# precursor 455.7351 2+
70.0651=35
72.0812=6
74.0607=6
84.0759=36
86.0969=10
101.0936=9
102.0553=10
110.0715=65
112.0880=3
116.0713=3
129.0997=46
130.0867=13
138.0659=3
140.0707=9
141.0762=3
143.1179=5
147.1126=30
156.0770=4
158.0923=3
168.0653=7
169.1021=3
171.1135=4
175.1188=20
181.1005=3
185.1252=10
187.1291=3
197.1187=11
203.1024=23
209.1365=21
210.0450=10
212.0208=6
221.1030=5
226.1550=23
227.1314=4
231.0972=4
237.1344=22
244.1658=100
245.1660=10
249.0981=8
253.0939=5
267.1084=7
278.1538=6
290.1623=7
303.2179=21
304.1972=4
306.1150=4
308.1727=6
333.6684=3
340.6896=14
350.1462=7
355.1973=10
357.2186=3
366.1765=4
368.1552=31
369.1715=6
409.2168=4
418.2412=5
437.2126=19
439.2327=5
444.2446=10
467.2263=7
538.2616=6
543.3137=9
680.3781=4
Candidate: TEHVAEPK
ID confidence: near certain, 99%
Modifications: none; Mass error: +0.1 ppm; Intensity explained: 61%; Bonds covered: 6 of 7; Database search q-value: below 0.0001; Protein's organism: Mus musculus; Precursor neutral mass: 909.456 Da; Residues whose order the peaks leave open: T1-E2
Identified fragments: y1 (147.11) | y2 (244.17) | y4 (444.24) | y5 (543.31) | y6 (680.38) | y6++ (340.69) | b2 (231.10) | b3 (368.16) | b4 (467.23) | b5 (538.26) | y1-NH3 (130.09) | y2-H2O (226.16) | y3-H2O (355.20) | b3-H2O (350.15) | a1 (74.06) | a2 (203.10) | a4 (439.23) | int VA-CO (143.12) | int VA (171.11) | int HV (237.13) | int EH-H2O (249.10) | int EH (267.11) | int HVA (308.17) | int EHV (366.18) | int EHVA (437.21) | imm. P (70.07) | imm. V (72.08) | imm. E (102.06) | imm. H (110.07)

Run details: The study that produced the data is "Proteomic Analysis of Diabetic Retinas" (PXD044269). The sample derives from Mus musculus. For digestion, trypsin was used. Instrument for these spectra: LTQ Orbitrap Velos.